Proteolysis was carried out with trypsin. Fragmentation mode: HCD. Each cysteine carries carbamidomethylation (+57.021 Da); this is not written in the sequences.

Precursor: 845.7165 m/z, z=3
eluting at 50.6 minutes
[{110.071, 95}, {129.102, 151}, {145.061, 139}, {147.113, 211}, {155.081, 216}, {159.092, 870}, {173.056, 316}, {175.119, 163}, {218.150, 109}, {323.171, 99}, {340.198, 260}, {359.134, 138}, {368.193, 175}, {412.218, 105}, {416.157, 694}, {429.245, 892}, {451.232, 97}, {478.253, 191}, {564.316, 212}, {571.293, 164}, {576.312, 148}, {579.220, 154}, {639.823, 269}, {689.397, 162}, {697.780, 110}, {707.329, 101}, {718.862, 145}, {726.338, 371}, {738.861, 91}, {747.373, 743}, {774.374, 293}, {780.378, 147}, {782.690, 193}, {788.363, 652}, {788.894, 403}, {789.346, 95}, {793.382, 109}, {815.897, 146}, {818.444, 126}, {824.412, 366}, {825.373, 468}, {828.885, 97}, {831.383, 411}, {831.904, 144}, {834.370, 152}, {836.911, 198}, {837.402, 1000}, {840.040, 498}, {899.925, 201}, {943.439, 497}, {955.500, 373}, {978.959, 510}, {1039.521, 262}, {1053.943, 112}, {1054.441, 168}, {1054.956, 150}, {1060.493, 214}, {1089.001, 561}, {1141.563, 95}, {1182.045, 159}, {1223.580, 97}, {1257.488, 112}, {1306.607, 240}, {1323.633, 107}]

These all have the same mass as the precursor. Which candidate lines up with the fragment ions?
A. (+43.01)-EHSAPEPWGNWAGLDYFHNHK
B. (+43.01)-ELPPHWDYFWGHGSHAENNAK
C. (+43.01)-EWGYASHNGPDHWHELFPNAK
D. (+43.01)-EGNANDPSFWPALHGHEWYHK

(+43.01)-EWGYASHNGPDHWHELFPNAK (C). A count of matched b and y ions gives 4 for A, 4 for B, 24 for C and 3 for D.

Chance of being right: 99%
Peak annotations: Imm-H (110.071) | y1-H2O (129.102) | a1 (145.061) | y1 (147.113) | internal GP (155.081) | Imm-W (159.092) | b1 (173.056) | y2 (218.150) | b2 (359.134) | y4-NH3 (412.218) | b3 (416.157) | y4 (429.245) | y8 2+ (478.253) | y9 2+ (571.293) | y5 (576.312) | b4 (579.220) | y10 2+ (639.823) | y6 (689.397) | b12 2+ (697.780) | y18 3+ (707.329) | y19 3+ (726.338) | y13 2+ (774.374) | y20 3+ (788.363) | y7 (818.444) | prec-NH3 3+ (840.040) | y15 2+ (899.925) | y16 2+ (943.439) | y8 (955.500) | y17 2+ (978.959) | b17 2+ (1053.943) | b17 2+ iso1 (1054.441) | y18 2+ (1060.493) | y19 2+ (1089.001) | y20 2+ (1182.045) | b11 (1257.488)